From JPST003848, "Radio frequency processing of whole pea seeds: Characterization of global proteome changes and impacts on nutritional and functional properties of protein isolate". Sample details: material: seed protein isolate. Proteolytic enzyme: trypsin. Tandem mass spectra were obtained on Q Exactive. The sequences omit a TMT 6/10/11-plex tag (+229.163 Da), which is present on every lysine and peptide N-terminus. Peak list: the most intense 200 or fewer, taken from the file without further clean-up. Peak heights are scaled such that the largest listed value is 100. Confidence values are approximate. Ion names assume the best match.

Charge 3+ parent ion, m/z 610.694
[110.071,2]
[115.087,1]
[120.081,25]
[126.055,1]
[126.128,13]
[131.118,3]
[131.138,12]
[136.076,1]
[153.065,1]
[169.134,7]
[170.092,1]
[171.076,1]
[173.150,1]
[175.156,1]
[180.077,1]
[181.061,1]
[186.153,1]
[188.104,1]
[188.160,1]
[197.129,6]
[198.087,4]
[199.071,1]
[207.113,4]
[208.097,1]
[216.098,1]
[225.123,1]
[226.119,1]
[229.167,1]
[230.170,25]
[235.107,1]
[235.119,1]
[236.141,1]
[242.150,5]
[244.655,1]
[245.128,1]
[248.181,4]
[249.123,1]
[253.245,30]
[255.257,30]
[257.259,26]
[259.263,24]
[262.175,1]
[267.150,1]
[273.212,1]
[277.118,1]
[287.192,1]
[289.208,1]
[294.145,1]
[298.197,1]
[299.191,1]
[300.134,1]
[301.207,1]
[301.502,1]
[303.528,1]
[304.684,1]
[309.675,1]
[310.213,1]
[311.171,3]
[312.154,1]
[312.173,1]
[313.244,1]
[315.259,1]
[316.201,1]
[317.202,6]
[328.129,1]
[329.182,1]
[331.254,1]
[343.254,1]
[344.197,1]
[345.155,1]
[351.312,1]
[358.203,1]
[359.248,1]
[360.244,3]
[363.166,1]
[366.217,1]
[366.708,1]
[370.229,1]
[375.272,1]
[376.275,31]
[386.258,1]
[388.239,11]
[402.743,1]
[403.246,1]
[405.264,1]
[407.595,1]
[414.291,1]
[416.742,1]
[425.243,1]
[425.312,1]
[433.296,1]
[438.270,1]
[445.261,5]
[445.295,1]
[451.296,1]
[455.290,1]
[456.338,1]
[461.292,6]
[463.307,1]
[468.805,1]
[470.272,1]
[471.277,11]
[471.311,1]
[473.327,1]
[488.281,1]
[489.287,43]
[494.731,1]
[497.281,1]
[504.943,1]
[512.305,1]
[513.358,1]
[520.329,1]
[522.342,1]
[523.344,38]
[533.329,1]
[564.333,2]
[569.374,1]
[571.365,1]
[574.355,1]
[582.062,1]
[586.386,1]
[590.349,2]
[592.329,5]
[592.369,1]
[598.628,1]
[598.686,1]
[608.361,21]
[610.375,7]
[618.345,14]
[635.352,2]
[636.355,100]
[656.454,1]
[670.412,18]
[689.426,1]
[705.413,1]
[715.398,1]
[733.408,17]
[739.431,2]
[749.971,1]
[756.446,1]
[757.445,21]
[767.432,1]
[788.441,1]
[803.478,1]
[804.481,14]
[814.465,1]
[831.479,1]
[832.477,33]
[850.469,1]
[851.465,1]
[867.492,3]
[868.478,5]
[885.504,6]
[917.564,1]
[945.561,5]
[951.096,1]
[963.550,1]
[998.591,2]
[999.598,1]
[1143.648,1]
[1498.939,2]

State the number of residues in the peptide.
12 residues long.

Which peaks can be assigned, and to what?
376.275 = y(1)+ | 523.344 = y(2)+ | 262.175 = y(2)++ | 670.412 = y(3)+ | 757.445 = y(4)+ | 885.504 = y(5)+ | 998.591 = y(6)+ | 317.202 = b(1)+ | 388.239 = b(2)+ | 489.287 = b(3)+ | 636.355 = b(4)+ | 733.408 = b(5)+ | 832.477 = b(6)+ | 945.561 = b(7)+ | 359.248 = y(1)-NH3+ | 739.431 = y(4)-H2O+ | 867.492 = y(5)-H2O+ | 868.478 = y(5)-NH3+ | 370.229 = b(2)-H2O+ | 471.277 = b(3)-H2O+ | 618.345 = b(4)-H2O+ | 715.398 = b(5)-H2O+ | 814.465 = b(6)-H2O+ | 289.208 = a(1)+ | 360.244 = a(2)+ | 461.292 = a(3)+ | 608.361 = a(4)+ | 705.413 = a(5)+ | 804.481 = a(6)+ | 917.564 = a(7)+ | 169.134 = PV-CO internal | 188.104 = QS-CO internal | 197.129 = PV internal | 198.087 = QS-H2O internal | 207.113 = SF-CO internal | 216.098 = QS internal | 235.107 = SF internal | 242.150 = LQ internal | 245.128 = FP internal | 249.123 = TF internal | 310.213 = PVL internal | 311.171 = LQS-H2O internal | 329.182 = LQS internal | 344.197 = FPV internal | 345.155 = QSF-H2O internal | 363.166 = QSF internal | 438.270 = PVLQ internal | 120.081 = F immonium | 230.170 = intact tag | 126.128 = reporter | 131.138 = reporter | 312.173 = LQS-H2O internal iso1 | 999.598 = y(6)+ iso1

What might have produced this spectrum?
#1 SATFPVLQSFFK - 0.99

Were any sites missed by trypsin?
No, none.

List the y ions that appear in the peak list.
y1, y2, y3, y4, y5 and y6.

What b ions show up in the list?
b1, b2, b3, b4, b5, b6 and b7.

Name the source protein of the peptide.
Thioredoxin-like fold domain-containing protein (KIW84_072061, A0A9D4VMF1, Pisum sativum), residues 112 to 123.